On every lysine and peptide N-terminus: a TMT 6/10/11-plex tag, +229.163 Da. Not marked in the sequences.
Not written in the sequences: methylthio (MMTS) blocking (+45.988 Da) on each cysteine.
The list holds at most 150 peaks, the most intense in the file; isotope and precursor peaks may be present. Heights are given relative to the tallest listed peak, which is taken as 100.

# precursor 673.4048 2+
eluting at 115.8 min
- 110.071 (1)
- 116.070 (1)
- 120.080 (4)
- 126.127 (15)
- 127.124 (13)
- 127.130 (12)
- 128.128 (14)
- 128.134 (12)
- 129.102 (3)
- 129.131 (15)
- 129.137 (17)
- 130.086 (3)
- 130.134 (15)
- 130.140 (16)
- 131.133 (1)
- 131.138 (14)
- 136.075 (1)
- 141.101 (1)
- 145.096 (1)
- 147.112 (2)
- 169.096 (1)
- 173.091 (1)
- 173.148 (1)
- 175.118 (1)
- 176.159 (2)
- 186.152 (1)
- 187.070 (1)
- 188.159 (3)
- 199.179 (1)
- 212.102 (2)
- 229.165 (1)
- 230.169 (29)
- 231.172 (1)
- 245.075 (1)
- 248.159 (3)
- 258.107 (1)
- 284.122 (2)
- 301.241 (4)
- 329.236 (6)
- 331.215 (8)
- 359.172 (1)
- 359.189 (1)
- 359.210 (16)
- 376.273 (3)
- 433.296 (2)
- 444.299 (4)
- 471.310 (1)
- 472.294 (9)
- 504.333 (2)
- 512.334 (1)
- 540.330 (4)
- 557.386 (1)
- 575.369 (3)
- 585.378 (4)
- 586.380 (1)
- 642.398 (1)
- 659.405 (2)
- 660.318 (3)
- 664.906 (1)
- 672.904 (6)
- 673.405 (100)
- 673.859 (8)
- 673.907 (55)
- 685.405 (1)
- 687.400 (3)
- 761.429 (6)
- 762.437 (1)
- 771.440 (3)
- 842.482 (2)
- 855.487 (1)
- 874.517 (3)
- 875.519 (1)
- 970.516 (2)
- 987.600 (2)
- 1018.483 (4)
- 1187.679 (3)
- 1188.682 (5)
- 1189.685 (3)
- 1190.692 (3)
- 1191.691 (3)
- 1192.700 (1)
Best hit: ELIGEAAGK
How sure: 0.99
PTMs: only the fixed ones
Error: -5.1 ppm
Share of listed intensity explained: 80%
Cleavages seen: 8 of 8
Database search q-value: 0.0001
Neutral mass: 1344.795 Da
Stretches of unproven order: none
Peak annotations:
- prec++, 673.41
- prec++ iso1, 673.91
- intact tag, 230.17
- reporter, 129.14
- reporter, 130.14
- b1, 359.21
- reporter, 129.13
- reporter, 130.13
- reporter, 126.13
- reporter, 131.14
- reporter, 128.13
- reporter, 127.12
- reporter, 127.13
- reporter, 128.13
- b2, 472.29
- a1, 331.22
- y6, 761.43
- b3, 585.38
- a2, 444.30
- b5, 771.44
- y4, 575.37
- y1, 376.27
- y7, 874.52
- y8, 987.60
- y2, 433.30
- y3, 504.33
- b6, 842.48
- a3, 557.39
- b4, 642.40
- y6 iso1, 762.44
- y7 iso1, 875.52
- b3 iso1, 586.38
- int. GEA, 258.11
- intact tag iso1, 231.17
- reporter, 131.13
- int. GE, 187.07

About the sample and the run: Species in the dataset: Mus musculus and Rattus norvegicus. Proteins were cut into peptides with trypsin. The data come from Q Exactive HF.